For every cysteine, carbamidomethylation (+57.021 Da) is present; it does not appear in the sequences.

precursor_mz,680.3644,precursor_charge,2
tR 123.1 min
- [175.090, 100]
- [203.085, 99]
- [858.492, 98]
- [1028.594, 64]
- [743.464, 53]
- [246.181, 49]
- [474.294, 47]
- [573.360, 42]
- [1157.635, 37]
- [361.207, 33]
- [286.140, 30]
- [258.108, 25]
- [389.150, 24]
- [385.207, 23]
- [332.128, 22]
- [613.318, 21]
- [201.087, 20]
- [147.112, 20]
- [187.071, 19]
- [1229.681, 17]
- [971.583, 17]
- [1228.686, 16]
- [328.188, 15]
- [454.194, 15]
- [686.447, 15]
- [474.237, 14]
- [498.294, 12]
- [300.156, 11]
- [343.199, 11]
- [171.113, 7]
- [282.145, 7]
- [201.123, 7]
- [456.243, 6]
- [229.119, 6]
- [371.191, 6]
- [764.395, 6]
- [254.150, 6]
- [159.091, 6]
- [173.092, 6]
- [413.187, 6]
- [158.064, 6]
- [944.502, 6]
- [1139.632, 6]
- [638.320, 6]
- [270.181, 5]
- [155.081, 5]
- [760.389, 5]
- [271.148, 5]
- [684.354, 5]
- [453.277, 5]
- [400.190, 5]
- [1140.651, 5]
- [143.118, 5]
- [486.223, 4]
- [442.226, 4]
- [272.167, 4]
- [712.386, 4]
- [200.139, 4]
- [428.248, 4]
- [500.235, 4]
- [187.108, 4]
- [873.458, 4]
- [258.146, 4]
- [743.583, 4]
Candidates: {"MAEGIDGLVLDVK": "firm, 99%"}
Molecular formula: C59H102N14O20S; Monoisotopic mass: 1358.7116 Da; Cleavages seen: 12 of 12; Organism: Bdellovibrio bacteriovorus
Fragment matches: [(147.112, "y(1)"), (246.181, "y(2)"), (361.207, "y(3)"), (474.294, "y(4)"), (573.360, "y(5)"), (686.447, "y(6)"), (743.464, "y(7)"), (858.492, "y(8)"), (971.583, "y(9)"), (1028.594, "y(10)"), (1157.635, "y(11)"), (1228.686, "y(12)"), (203.085, "b(2)"), (332.128, "b(3)"), (389.150, "b(4)"), (343.199, "y(3)-H2O"), (1139.632, "y(11)-H2O"), (175.090, "a(2)"), (143.118, "int. GI-CO"), (171.113, "int. GI"), (173.092, "int. AE-CO"), (187.071, "int. EG"), (201.087, "int. AE"), (201.123, "int. ID-CO"), (229.119, "int. ID"), (258.108, "int. AEG"), (270.181, "int. GLV"), (282.145, "int. EGI-H2O"), (286.140, "int. GID"), (300.156, "int. EGI"), (328.188, "int. VLD"), (371.191, "int. AEGI"), (385.207, "int. DGLV"), (1229.681, "y(12) 13C")]

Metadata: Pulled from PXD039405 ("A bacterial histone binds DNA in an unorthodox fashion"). Experimental condition: organism: Bdellovibrio bacteriovorus; material: cells; extract: whole cell extract; method: Q Exactive, HCD, 120 min gradient. The proteins were cleaved with trypsin. These are HCD spectra.